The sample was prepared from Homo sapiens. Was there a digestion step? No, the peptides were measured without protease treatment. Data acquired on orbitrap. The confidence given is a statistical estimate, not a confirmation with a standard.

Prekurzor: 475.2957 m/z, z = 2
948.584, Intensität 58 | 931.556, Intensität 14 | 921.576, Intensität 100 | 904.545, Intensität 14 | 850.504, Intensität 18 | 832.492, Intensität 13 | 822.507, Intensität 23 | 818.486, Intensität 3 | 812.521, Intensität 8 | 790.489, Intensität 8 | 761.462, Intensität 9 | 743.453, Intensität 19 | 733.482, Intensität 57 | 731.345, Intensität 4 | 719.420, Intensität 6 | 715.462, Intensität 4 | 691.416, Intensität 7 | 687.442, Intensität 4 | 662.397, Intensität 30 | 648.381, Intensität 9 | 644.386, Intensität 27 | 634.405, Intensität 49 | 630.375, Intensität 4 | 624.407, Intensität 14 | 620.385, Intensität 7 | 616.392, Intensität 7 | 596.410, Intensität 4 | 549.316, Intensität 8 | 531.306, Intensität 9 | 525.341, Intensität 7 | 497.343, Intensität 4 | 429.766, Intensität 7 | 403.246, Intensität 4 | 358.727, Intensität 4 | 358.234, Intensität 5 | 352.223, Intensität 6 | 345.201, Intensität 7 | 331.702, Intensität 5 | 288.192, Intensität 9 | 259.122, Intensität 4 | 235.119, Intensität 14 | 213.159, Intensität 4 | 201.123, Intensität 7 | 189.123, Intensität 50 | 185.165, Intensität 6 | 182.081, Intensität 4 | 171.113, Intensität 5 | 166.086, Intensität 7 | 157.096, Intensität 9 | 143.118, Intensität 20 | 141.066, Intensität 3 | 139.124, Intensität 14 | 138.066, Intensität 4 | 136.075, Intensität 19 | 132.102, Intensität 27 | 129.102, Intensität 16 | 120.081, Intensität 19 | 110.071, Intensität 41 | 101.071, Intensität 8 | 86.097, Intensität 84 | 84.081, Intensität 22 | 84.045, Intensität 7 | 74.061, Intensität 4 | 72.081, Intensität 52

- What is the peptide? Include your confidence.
  HPKSVIVGL, high, 99%

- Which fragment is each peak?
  {"86.097": "imm. L/I", "72.081": "imm. V", "189.123": "y2", "634.405": "a6", "110.071": "imm. H", "662.397": "b6", "644.386": "b6-H2O", "132.102": "y1", "84.081": "imm. K-NH3", "743.453": "b7-H2O", "235.119": "b2", "624.407": "int(PKSVIV)", "761.462": "b7", "531.306": "b5-H2O", "288.192": "y3", "812.521": "y8", "549.316": "b5", "790.489": "a8", "345.201": "b3-H2O", "525.341": "int(PKSVI)", "358.234": "y7(2+)", "171.113": "y2-H2O", "331.702": "b6(2+)", "715.462": "y7", "818.486": "b8"}

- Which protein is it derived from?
  Ubiquitin-conjugating enzyme E2 variant 3 (UEVLD, Q8IX04), residues 119 to 127.

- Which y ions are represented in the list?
  y1, y2, y3, y7 and y8.

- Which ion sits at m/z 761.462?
  The identity of the m/z 761.462 peak is b7: the first 7 residues (HPKSVIV), charge 1+.

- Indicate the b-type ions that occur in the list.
  b2, b5, b6, b7 and b8.